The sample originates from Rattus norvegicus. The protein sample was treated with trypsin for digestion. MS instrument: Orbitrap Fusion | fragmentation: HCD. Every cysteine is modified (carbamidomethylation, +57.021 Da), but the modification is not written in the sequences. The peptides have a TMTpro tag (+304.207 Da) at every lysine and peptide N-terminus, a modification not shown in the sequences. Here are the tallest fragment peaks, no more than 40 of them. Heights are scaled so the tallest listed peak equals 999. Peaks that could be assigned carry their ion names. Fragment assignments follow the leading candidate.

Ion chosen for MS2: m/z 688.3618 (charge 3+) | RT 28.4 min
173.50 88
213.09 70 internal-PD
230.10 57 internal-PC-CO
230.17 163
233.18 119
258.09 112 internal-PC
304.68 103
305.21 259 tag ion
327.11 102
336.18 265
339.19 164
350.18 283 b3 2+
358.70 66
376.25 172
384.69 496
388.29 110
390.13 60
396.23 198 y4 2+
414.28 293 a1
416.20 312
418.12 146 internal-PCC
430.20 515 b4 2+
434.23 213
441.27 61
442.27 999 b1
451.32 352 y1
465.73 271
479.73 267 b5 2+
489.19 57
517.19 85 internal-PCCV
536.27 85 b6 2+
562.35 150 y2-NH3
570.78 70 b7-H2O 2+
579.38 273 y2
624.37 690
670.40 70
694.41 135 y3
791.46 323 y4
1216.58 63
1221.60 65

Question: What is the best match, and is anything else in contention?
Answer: HPCCVLSNPDQK (0.99)

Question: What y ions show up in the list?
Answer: y1, y2, y3 and y4.

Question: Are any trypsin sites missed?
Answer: No missed sites.